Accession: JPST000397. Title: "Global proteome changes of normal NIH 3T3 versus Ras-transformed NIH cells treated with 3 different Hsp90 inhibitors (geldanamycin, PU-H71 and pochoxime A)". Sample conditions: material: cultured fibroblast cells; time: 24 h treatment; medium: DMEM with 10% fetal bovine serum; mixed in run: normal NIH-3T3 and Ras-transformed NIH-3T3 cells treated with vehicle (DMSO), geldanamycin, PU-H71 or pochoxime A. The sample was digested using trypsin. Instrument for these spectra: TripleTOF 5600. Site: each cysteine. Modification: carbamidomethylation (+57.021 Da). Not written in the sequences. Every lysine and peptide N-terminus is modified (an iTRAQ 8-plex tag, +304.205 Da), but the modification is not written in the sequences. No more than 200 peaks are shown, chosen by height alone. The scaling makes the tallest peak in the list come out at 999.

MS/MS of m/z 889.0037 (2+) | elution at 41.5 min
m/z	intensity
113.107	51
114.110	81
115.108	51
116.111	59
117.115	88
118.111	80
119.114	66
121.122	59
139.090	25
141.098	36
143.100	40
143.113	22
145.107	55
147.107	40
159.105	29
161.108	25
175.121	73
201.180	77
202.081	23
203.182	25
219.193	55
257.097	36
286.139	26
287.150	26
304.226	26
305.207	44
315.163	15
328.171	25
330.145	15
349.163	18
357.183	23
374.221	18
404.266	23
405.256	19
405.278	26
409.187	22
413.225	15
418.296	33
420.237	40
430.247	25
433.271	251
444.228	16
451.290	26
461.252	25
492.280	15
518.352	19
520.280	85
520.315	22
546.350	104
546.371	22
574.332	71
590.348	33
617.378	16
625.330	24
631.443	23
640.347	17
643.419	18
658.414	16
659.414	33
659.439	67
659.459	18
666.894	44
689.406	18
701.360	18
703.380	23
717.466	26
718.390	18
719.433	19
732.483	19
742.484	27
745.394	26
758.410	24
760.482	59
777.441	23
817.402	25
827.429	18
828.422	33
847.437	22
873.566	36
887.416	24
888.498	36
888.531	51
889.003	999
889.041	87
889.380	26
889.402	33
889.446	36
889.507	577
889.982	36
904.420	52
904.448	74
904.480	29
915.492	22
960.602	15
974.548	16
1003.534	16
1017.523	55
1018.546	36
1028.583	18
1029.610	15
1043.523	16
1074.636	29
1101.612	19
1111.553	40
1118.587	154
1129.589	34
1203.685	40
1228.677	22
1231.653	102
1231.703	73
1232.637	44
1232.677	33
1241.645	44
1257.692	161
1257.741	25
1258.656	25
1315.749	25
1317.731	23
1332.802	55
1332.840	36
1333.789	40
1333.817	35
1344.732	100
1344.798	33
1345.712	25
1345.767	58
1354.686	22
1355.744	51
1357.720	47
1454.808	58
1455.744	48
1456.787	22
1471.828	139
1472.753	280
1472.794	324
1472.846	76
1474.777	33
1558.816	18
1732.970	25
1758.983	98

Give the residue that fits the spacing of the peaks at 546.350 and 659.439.
The peaks are 113.089 apart, matching leucine or isoleucine (L/I) with residue mass 113.084.

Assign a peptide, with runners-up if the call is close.
#1 QLLTLSNELSQAR, probability 0.99

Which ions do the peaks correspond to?
reporter at 113.107; reporter at 114.110; reporter at 115.108; reporter at 116.111; reporter at 117.115; reporter at 118.111; reporter at 119.114; reporter at 121.122; y1 at 175.121; LSN internal at 315.163; y3-NH3 at 357.183; y3 at 374.221; a1 at 405.278; b1 at 433.271; y4-NH3 at 444.228; y4 at 461.252; a2 at 518.352; b2 at 546.350; y5 at 574.332; a3 at 631.443; b3 at 659.439; y6 at 703.380; b4-H2O at 742.484; b4 at 760.482; y7 at 817.402; b5 at 873.566; parent 2+ at 889.003; y8 at 904.448; b6 at 960.602; y9 at 1017.523; b7 at 1074.636; y10 at 1118.587; b8 at 1203.685; y11 at 1231.653; y12 at 1344.732

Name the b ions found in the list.
b1, b2, b3, b4, b5, b6, b7 and b8.

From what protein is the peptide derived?
Ezrin (Ezr, P26040), residues 530 to 542.

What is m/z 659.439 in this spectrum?
The peak at m/z 659.439 is b3: the first 3 residues (QLL), charge 1+.